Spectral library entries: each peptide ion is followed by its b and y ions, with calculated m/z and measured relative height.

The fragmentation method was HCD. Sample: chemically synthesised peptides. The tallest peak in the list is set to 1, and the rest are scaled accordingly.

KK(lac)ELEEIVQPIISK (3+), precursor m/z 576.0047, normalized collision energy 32
557.37(1.00) "y5"
829.43(0.74) "b6"
942.51(0.41) "b7"
234.14(0.34) "y2"
347.23(0.34) "y3"
784.49(0.30) "y7"
685.42(0.26) "y6"
700.39(0.24) "b5"
571.34(0.20) "b4"
458.26(0.15) "b3"
147.11(0.14) "y1"
279.19(0.11) "y5++"
460.31(0.09) "y4"
1041.58(0.08) "b8"
329.22(0.08) "b2"
415.22(0.07) "b6++"
897.58(0.05) "y8"
350.70(0.04) "b5++"
392.75(0.02) "y7++"
1169.64(0.01) "b9"
585.32(0.01) "b9++"
230.66(0.01) "y4++"
1026.62(0.01) "y9"
634.88(0.01) "y11++"
449.29(0.01) "y8++"

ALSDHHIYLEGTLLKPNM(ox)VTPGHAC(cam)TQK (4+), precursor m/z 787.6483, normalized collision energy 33
661.31(1.00) "b6"
774.39(0.91) "b7"
937.45(0.82) "b8"
469.23(0.80) "b8++"
525.77(0.55) "b9++"
590.29(0.42) "b10++"
1050.54(0.41) "b9"
618.80(0.40) "b11++"
1179.58(0.38) "b10"
272.16(0.33) "b3"
669.33(0.33) "b12++"
185.13(0.32) "b2"
801.37(0.28) "y7"
401.19(0.26) "y7++"
725.87(0.24) "b13++"
387.70(0.22) "b7++"
1563.82(0.21) "b14"
1025.52(0.19) "b18++"
524.25(0.19) "b5"
147.11(0.16) "y1"
376.22(0.15) "y3"
1236.60(0.14) "b11"
275.17(0.13) "y2"
985.00(0.11) "y18++"
782.41(0.11) "b14++"
1450.73(0.10) "b13"
958.47(0.10) "b26+++"
1075.06(0.08) "b19++"
1098.54(0.07) "y10"
1337.65(0.07) "b12"
846.46(0.07) "b15++"
952.01(0.07) "b17++"
1691.91(0.06) "b15"
750.72(0.05) "b20+++"
684.02(0.05) "b18+++"
331.16(0.05) "b6++"

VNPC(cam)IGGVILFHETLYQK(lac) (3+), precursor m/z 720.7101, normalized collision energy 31
214.12(1.00) "b2"
110.07(0.45) "y1++"
788.92(0.41) "y13++"
641.31(0.33) "b6"
1137.56(0.30) "y8"
845.46(0.30) "y14++"
1250.64(0.30) "y9"
853.43(0.29) "y6"
1363.73(0.24) "y10"
990.49(0.21) "y7"
724.39(0.18) "y5"
495.75(0.15) "y7++"
1576.84(0.15) "y13"
1689.92(0.14) "y14"
682.37(0.12) "y10++"
625.82(0.09) "y9++"
654.35(0.09) "b12++"
584.29(0.08) "b5"
311.17(0.08) "b3"
569.28(0.07) "y8++"
760.41(0.05) "y12++"
1462.79(0.03) "y11"
510.26(0.03) "y3"
731.90(0.01) "y11++"
698.33(0.01) "b7"

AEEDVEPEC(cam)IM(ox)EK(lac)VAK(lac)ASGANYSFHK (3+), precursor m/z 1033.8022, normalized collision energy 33
201.09(1.00) "b2"
1010.47(0.69) "y9"
1352.66(0.68) "y12"
445.16(0.65) "b4"
1081.51(0.54) "y10"
284.17(0.39) "y2"
544.22(0.32) "b5"
1281.62(0.32) "y11"
147.11(0.31) "y1"
518.27(0.25) "y4"

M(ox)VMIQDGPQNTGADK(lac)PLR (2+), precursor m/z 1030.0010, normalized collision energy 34
378.15(1.00) "b3"
585.37(0.54) "y4"
1325.68(0.49) "y12"
1440.71(0.41) "y13"
175.12(0.40) "y1"
385.26(0.26) "y3"
1268.66(0.24) "y11"
828.46(0.18) "y7"
247.11(0.16) "b2"
929.51(0.16) "y8"
1568.77(0.12) "y14"

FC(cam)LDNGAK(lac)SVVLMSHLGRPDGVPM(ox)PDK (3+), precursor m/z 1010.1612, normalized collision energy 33
603.28(1.00) "y5"
359.19(0.86) "y3"
1026.02(0.48) "y19++"
1126.08(0.35) "y20++"
982.51(0.35) "y18++"
759.37(0.35) "y7"
932.97(0.29) "y17++"
1190.11(0.26) "y22++"
1304.65(0.26) "y24++"
1247.13(0.24) "y23++"
883.44(0.23) "y16++"
147.11(0.21) "y1"
1184.57(0.20) "y11"
1161.60(0.20) "y21++"
1297.66(0.18) "y12"
971.45(0.17) "y9"
1521.75(0.16) "y14"
761.38(0.15) "y14++"
1361.19(0.14) "y25++"
826.90(0.12) "y15++"
1652.79(0.11) "y15"
262.14(0.11) "y2"
1127.55(0.10) "y10"
717.86(0.10) "y13++"
1434.72(0.10) "y13"
1765.87(0.09) "y16"
649.33(0.08) "y12++"
1164.07(0.06) "b21++"
707.28(0.05) "b6"
1507.73(0.04) "b13"

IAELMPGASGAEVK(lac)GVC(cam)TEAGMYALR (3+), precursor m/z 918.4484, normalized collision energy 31
314.17(1.00) "b3"
1011.49(0.60) "y9"
710.37(0.57) "y6"
781.40(0.56) "y7"
427.26(0.46) "b4"
910.45(0.37) "y8"
175.12(0.35) "y1"
185.13(0.34) "b2"
558.30(0.30) "b5"
522.30(0.28) "y4"
359.24(0.27) "y3"
783.41(0.19) "b8"
870.44(0.14) "b9"
288.20(0.14) "y2"
1327.61(0.13) "y12"
653.34(0.10) "y5"
927.46(0.09) "b10"
1127.54(0.07) "b12"
1426.72(0.06) "b14"
712.37(0.05) "b7"
998.50(0.05) "b11"
655.35(0.05) "b6"
1483.75(0.04) "b15"
1226.61(0.04) "b13"
1050.00(0.04) "y20++"
742.38(0.03) "b15++"
455.73(0.02) "y8++"
664.31(0.01) "y12++"
813.90(0.01) "y14++"
922.45(0.01) "b18++"
713.87(0.01) "b14++"
871.93(0.01) "b17++"
1270.59(0.01) "y11"
1233.57(0.01) "b24++"
791.91(0.01) "b16++"

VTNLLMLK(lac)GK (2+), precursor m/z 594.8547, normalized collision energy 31
761.46(1.00) "y6"
648.37(0.69) "y5"
988.59(0.45) "y8"
517.33(0.37) "y4"
315.17(0.32) "b3"
201.12(0.32) "b2"
404.25(0.27) "y3"
204.13(0.25) "y2"
147.11(0.23) "y1"
428.25(0.19) "b4"
874.54(0.18) "y7"
1089.63(0.11) "y9"
541.33(0.03) "b5"
545.32(0.03) "y9++"
785.46(0.02) "b7"

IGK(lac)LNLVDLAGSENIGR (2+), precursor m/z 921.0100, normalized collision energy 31
1130.58(1.00) "y11"
371.23(0.96) "b3"
1031.51(0.64) "y10"
1470.79(0.50) "y14"
803.40(0.50) "y8"
1243.66(0.30) "y12"
711.44(0.28) "b6"
916.48(0.26) "y9"
1357.71(0.25) "y13"
598.36(0.24) "b5"
459.27(0.21) "y4"
732.36(0.14) "y7"
675.34(0.14) "y6"
484.31(0.13) "b4"
175.12(0.10) "y1"
810.51(0.09) "b7"
232.14(0.06) "y2"